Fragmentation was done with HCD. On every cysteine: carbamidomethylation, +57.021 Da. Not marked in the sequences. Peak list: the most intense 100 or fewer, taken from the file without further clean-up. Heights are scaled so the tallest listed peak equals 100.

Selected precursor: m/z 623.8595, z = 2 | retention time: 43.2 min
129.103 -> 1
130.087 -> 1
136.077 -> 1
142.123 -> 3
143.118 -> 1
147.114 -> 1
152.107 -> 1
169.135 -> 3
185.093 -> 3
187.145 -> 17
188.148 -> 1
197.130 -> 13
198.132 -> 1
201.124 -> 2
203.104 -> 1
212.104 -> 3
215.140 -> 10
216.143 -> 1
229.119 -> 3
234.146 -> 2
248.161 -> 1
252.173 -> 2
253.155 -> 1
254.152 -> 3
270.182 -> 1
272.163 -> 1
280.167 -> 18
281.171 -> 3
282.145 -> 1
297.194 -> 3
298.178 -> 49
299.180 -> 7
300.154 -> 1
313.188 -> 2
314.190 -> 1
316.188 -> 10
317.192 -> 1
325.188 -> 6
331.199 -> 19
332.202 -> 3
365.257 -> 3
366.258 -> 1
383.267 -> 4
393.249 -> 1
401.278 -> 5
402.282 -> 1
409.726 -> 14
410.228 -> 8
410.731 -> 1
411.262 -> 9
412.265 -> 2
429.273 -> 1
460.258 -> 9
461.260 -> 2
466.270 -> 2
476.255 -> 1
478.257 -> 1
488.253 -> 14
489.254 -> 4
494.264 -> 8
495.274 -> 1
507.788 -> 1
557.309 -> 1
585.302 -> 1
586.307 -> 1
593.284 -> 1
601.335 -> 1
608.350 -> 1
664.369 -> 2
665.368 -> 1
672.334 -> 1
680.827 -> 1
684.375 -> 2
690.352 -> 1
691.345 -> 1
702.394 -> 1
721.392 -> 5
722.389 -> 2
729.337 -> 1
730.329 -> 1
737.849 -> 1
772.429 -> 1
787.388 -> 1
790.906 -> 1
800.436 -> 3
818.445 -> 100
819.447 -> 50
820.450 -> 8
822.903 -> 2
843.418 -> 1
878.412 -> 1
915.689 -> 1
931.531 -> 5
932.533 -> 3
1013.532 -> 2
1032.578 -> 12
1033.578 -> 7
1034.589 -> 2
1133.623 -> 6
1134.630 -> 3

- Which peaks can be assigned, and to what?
  y1-H2O (129.10), y1-NH3 (130.09), Imm-Y (136.08), y1 (147.11), int PS (185.09), a2 (187.15), a2 isotope (188.15), b2-H2O (197.13), b2-H2O isotope (198.13), int TT (203.10), int PGG (212.10), b2 (215.14), b2 isotope (216.14), y2 (234.15), b3-H2O (298.18), b3-H2O isotope (299.18), y3-H2O (313.19), y3-H2O isotope (314.19), b3 (316.19), b3 isotope (317.19), int IPGG (325.19), y3 (331.20), y3 isotope (332.20), a4 (401.28), a4 isotope (402.28), y8^2+ (409.73), y8^2+ isotope (410.23), y8^2+ 2nd isotope (410.73), b4-H2O (411.26), b4-H2O isotope (412.27), b4 (429.27), y9^2+ (466.27), y4-H2O (476.26), int PGGLY (488.25), int PGGLY isotope (489.25), y4 (494.26), y10-H2O^2+ (507.79), int PGGLYP (585.30), int PGGLYP isotope (586.31), y6 (664.37), y6 isotope (665.37), y7 (721.39), y7 isotope (722.39), y8-H2O (800.44), y8 (818.45), y8 isotope (819.45), y8 2nd isotope (820.45), y9 (931.53), y9 isotope (932.53), y10 (1032.58), y10 isotope (1033.58), y10 2nd isotope (1034.59), y11 (1133.62), y11 isotope (1134.63)

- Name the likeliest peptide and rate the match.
  ITTIPGGLYPSK [0.99]

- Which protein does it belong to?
  Galectin-9B (LGALS9B, Q3B8N2), residues 229 to 240 (shared; other genes: 1).

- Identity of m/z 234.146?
  The peak at m/z 234.146 belongs to y2, i.e. the last 2 residues (SK), charge 1+.